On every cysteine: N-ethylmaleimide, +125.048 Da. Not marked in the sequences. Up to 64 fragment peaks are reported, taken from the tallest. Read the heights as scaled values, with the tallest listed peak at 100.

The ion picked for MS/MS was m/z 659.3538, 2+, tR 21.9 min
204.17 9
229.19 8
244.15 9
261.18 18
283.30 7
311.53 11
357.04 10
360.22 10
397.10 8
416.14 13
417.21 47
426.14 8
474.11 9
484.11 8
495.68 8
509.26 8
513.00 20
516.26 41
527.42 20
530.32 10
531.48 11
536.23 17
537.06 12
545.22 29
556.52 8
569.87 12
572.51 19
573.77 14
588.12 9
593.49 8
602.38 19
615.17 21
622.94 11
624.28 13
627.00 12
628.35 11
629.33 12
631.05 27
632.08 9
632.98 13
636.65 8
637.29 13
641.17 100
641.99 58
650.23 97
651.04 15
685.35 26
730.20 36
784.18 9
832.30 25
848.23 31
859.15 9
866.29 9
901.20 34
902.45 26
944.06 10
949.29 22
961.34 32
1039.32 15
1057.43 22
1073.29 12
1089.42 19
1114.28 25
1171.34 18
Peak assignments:
- 261.18: y2 +NK
- 360.22: y3 +V
- 417.21: y4 +G
- 516.26: y5 +V
- 629.33: y6 +I
- 730.20: y7 +T
- 1089.42: y11
- 545.22: y11 2+
- 229.19: b2 +ID
- 588.12: b6
- 901.20: b9 +TIV
- 1057.43: b11 +GV
- 1171.34: b12 +N
- 784.18: b8-H2O
- 1039.32: b11-H2O
- 650.23: precursor-H2O 2+
Possible peptides:
1. IDSGSQTIVGVNK: 0.99
Mods: none
Molecular formula: C55H96N16O21
Explained intensity: 34%
Backbone bonds with an ion: 8 of 12
Order not shown by the fragments: I1-D2, S3-Q6

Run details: The peptides result from digestion with trypsin. Precursors were fragmented using CID; instrument: Orbitrap Fusion Lumos. Fragment masses are of low resolution, good to about 0.5 m/z.